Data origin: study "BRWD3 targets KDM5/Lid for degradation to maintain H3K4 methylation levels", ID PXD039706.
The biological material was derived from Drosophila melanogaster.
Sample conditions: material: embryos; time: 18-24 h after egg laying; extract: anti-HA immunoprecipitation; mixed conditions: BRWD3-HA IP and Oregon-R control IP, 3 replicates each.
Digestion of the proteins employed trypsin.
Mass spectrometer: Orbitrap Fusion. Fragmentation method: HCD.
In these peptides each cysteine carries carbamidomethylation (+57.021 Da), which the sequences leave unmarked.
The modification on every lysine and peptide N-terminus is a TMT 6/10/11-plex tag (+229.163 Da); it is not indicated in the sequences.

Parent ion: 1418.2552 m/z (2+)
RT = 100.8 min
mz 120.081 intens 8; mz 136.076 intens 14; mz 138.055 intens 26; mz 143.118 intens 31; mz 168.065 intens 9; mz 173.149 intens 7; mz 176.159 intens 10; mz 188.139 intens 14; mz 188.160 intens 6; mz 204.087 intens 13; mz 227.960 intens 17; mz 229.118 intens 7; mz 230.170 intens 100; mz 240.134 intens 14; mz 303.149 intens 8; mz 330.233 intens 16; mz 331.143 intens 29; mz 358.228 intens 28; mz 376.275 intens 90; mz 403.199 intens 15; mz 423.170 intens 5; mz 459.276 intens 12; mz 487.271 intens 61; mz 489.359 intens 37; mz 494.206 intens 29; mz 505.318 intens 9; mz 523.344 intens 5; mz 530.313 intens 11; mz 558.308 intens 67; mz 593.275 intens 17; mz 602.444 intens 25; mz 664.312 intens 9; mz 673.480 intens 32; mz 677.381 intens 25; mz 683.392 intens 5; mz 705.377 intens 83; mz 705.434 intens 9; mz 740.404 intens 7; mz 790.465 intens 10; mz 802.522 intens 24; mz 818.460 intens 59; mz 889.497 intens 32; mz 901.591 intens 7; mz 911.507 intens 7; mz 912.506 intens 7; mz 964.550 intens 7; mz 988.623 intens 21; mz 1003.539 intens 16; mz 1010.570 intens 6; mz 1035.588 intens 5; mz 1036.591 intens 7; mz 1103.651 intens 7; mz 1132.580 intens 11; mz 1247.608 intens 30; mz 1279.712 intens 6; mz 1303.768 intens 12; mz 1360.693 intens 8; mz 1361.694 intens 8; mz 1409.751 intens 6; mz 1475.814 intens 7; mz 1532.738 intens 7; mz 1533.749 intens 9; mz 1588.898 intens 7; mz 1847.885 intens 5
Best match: QEAFLANEDLGDSLDSVEALIK [near certain, 99%]
Mass error: +0.1 ppm
Explained intensity: 72%
Backbone bonds with an ion: 19 of 21
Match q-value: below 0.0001
From protein: Spectrin alpha chain (alpha-Spec, P13395)
Position in protein: 489-510
Measured neutral mass: 2834.496 Da
Identified fragments:
mz 120.081 intens 8 Imm-F; mz 136.076 intens 14 ?; mz 138.055 intens 26 ?; mz 143.118 intens 31 ?; mz 168.065 intens 9 ?; mz 173.149 intens 7 ?; mz 176.159 intens 10 ?; mz 188.139 intens 14 ?; mz 188.160 intens 6 ?; mz 204.087 intens 13 ?; mz 227.960 intens 17 ?; mz 229.118 intens 7 int DL; mz 230.170 intens 100 intact tag; mz 240.134 intens 14 ?; mz 303.149 intens 8 ?; mz 330.233 intens 16 a1; mz 331.143 intens 29 ?; mz 358.228 intens 28 b1; mz 376.275 intens 90 y1; mz 403.199 intens 15 ?; mz 423.170 intens 5 ?; mz 459.276 intens 12 a2; mz 487.271 intens 61 b2; mz 489.359 intens 37 y2; mz 494.206 intens 29 ?; mz 505.318 intens 9 ?; mz 523.344 intens 5 ?; mz 530.313 intens 11 a3; mz 558.308 intens 67 b3; mz 593.275 intens 17 ?; mz 602.444 intens 25 y3; mz 664.312 intens 9 ?; mz 673.480 intens 32 y4; mz 677.381 intens 25 a4; mz 683.392 intens 5 ?; mz 705.377 intens 83 b4; mz 705.434 intens 9 ?; mz 740.404 intens 7 ?; mz 790.465 intens 10 a5; mz 802.522 intens 24 y5; mz 818.460 intens 59 b5; mz 889.497 intens 32 b6; mz 901.591 intens 7 y6; mz 911.507 intens 7 ?; mz 912.506 intens 7 ?; mz 964.550 intens 7 ?; mz 988.623 intens 21 y7; mz 1003.539 intens 16 b7; mz 1010.570 intens 6 ?; mz 1035.588 intens 5 ?; mz 1036.591 intens 7 ?; mz 1103.651 intens 7 y8; mz 1132.580 intens 11 b8; mz 1247.608 intens 30 b9; mz 1279.712 intens 6 ?; mz 1303.768 intens 12 y10; mz 1360.693 intens 8 b10; mz 1361.694 intens 8 b10 M+1; mz 1409.751 intens 6 precursor-NH3(2+); mz 1475.814 intens 7 y12; mz 1532.738 intens 7 b12; mz 1533.749 intens 9 b12 M+1; mz 1588.898 intens 7 y13; mz 1847.885 intens 5 b15